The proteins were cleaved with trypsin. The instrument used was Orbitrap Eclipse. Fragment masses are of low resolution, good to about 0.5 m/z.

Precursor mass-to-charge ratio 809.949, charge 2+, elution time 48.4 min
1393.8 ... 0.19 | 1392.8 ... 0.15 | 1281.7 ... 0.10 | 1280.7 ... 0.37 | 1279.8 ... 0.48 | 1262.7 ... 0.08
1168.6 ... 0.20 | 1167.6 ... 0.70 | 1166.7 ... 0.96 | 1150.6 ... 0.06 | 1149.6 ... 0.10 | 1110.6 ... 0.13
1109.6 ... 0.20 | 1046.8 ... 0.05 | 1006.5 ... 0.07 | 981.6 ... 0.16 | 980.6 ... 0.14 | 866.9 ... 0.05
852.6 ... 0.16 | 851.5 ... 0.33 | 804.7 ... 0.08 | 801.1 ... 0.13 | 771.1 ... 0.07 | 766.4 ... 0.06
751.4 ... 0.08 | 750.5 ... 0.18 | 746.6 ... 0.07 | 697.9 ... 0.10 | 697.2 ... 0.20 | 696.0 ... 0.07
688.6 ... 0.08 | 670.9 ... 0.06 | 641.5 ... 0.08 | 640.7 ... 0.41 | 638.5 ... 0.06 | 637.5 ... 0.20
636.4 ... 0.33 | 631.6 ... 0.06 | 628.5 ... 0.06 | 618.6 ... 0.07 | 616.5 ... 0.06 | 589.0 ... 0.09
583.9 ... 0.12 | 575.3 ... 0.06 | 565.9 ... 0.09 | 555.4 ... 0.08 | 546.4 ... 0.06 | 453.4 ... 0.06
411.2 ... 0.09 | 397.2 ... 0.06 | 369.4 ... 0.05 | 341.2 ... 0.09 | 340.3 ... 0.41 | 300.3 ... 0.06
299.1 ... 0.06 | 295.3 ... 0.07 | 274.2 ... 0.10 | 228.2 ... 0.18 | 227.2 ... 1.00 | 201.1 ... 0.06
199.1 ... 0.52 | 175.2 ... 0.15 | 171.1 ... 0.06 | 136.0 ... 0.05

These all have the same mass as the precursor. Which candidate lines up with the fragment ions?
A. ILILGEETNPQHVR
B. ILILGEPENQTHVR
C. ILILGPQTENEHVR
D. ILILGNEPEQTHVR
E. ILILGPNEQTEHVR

A, sequence ILILGEETNPQHVR.

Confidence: almost certain
Matched peaks: 175.2 (y1), 274.2 (y2), 411.2 (y3), 636.4 (y5), 750.5 (y6), 851.5 (y7), 980.6 (y8), 1109.6 (y9), 555.4 (y9++), 1166.7 (y10), 583.9 (y10++), 1279.8 (y11), 640.7 (y11++), 1392.8 (y12), 697.2 (y12++), 227.2 (b2), 340.3 (b3), 453.4 (b4), 546.4 (y9-H2O++), 1149.6 (y10-NH3), 1262.7 (y11-NH3), 631.6 (y11-H2O++), 199.1 (a2), 801.1 (parent-H2O++), 751.4 (y6 isotope), 852.6 (y7 isotope), 1110.6 (y9 isotope), 1150.6 (y10-NH3 isotope), 1167.6 (y10 isotope), 1280.7 (y11 isotope)